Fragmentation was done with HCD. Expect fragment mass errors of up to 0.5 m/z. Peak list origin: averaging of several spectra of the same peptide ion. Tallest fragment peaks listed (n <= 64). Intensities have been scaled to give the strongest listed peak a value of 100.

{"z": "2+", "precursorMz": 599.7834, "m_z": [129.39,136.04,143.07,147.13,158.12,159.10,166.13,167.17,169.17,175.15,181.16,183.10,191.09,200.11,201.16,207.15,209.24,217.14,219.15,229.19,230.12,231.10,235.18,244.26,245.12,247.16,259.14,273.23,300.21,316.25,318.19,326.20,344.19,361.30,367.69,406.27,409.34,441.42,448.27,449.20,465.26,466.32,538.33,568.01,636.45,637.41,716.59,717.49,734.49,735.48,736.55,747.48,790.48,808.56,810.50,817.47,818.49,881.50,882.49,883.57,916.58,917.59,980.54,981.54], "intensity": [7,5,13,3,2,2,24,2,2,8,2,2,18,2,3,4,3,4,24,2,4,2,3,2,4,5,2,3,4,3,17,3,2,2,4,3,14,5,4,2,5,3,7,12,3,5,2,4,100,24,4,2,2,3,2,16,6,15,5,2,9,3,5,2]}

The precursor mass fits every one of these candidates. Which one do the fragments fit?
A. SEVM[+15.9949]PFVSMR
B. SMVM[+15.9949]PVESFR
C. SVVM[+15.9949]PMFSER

Chosen: B (SMVM[+15.9949]PVESFR). Matching the b and y ions to the spectrum gives 5 for A, 13 for B and 3 for C.

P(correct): 0.99
What each peak is:
y1-17	158.12
y1	175.15
a2	191.09
b2-18	201.16
b2	219.15
b3-18	300.21
b3	318.19
y3	409.34
b4	465.26
y4	538.33
y5	637.41
y6-17	717.49
y6	734.49
y6 13C	735.48
b7	790.48
y7	881.50
y7 13C	882.49
y8	980.54
y8 13C	981.54